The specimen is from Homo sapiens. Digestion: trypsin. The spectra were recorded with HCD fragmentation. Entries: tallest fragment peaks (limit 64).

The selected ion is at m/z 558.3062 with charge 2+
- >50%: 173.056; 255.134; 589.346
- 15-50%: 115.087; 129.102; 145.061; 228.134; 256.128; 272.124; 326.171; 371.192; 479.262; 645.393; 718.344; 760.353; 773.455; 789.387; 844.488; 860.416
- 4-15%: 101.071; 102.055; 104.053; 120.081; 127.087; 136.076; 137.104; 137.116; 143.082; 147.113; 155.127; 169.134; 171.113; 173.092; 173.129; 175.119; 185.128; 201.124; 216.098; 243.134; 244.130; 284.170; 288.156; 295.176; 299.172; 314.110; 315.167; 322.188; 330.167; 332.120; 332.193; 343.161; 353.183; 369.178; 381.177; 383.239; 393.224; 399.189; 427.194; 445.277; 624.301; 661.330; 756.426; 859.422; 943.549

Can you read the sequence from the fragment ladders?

Precursor record: m/z 558.3062 | charge 2+ | neutral mass 1114.598 Da.

y series | from C-terminus | start H2O + H+ (19.018):
y1 147.113: +128.095 = K
y3 332.193: +185.080 = maybe A + N, or G + Q; order not shown
y4 445.277: +113.084 = L/I
y6 645.393: +200.116 = maybe L/I + S, or T + V; order not shown
y7 773.455: +128.062 = Q
y8 844.488: +71.033 = A
y9 943.549: +99.061 = V
From the last y ion to the whole peptide (MH+): 172.06 = maybe D + G; order not shown

Take a proton (1.007) as the start and read the b series from the N-terminus:
b? 173.056: +172.049 = maybe D + G; order not shown
b? 272.124: +99.068 = V
b? 343.161: +71.037 = A

What the steps support is [gap 172.049]VAQ[gap 200.116]L[gap 185.080]K; they leave the rest open. L stands for leucine or isoleucine, which have the same mass.

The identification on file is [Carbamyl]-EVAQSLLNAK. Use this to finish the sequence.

[Carbamyl]-E weighs 172.048, for the gap of 172.049.
SL weighs 200.116, for the gap of 200.116.
NA weighs 185.080, for the gap of 185.080.
The peptide's calculated mass is 1114.598 Da.

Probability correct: 99%
Annotation: 101.071 = immonium Q, 102.055 = immonium E, 129.102 = y1-H2O, 145.061 = a1, 147.113 = y1, 173.056 = b1, 201.124 = y2-NH3, 244.130 = a2, 272.124 = b2, 299.172 = internal VAQ, 315.167 = a3, 332.193 = y3, 343.161 = b3, 445.277 = y4, 645.393 = y6, 756.426 = y7-NH3, 773.455 = y7, 844.488 = y8, 943.549 = y9